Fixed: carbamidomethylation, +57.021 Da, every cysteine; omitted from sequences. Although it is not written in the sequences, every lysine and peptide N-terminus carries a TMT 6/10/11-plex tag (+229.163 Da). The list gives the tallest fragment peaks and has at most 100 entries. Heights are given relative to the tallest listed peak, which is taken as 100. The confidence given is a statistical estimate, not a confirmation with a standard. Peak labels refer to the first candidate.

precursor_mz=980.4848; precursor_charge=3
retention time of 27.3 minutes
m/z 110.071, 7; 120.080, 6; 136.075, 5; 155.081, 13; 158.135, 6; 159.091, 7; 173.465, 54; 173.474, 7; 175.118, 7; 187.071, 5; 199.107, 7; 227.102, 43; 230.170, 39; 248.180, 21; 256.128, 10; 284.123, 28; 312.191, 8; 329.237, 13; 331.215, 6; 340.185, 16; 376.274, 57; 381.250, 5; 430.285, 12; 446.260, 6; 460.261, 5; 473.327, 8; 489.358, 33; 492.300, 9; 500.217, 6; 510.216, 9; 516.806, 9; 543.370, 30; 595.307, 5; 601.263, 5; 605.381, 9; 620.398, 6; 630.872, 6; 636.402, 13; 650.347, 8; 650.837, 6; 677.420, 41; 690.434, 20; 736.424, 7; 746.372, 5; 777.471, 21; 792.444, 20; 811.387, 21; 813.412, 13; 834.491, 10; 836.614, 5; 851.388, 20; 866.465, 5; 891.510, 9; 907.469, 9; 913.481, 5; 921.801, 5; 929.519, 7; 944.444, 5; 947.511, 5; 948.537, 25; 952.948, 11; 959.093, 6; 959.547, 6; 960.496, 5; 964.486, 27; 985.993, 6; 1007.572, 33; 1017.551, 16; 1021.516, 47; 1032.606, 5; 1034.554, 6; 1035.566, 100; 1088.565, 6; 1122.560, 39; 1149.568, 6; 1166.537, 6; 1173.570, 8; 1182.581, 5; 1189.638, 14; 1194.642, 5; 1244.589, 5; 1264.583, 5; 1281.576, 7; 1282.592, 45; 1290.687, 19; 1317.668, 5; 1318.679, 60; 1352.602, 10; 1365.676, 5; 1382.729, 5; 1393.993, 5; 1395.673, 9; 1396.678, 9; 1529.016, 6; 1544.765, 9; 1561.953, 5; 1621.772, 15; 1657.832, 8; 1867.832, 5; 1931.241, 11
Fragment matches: 120.080 = imm(F); 155.081 = int(PG); 187.071 = int(GE); 199.107 = int(EP-CO); 227.102 = int(EP); 230.170 = intact tag; 284.123 = int(PGE); 331.215 = b1; 340.185 = int(PEI); 376.274 = y1; 430.285 = b2; 489.358 = y2; 500.217 = int(PEIC); 510.216 = int(PGEPE); 543.370 = b3; 601.263 = int(PEICT); 620.398 = y3; 677.420 = y4; 690.434 = b4; 777.471 = b5; 792.444 = y5; 811.387 = y13(2+); 834.491 = b6; 891.510 = b7; 907.469 = y6; 948.537 = b8; 952.948 = y16(2+); 964.486 = y7; 1007.572 = a9; 1017.551 = b9-H2O; 1021.516 = y8; 1035.566 = b9; 1122.560 = y9; 1189.638 = b11; 1264.583 = y10-H2O; 1282.592 = y10; 1290.687 = a12; 1318.679 = b12; 1395.673 = y11; 1396.678 = y11 iso1; 1544.765 = b14; 1621.772 = y13
Candidate: TVIFSGGGSPGEPEICTGGDDGMIK
Confidence in the match: almost certain
Calculated mass: 2938.4458 Da | Bonds covered: 22 of 24 | Species: Chaetomium thermophilum | Neutral mass: 2938.433 Da | Residues whose order the peaks leave open: P10-G11, P13-E14

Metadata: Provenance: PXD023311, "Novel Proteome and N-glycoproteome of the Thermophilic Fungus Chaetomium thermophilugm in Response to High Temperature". Origin (species): Thermochaetoides thermophila. Recorded for this sample: strain: CGMCC 3.17990; material: mycelium; medium: CCM medium; time: 3 days growth; temperature: 30, 50 and 55 °C mixed in one TMT set; fraction: 11. Enzyme used for proteolysis: trypsin. The spectra come from Q Exactive Plus, and fragmentation was by HCD.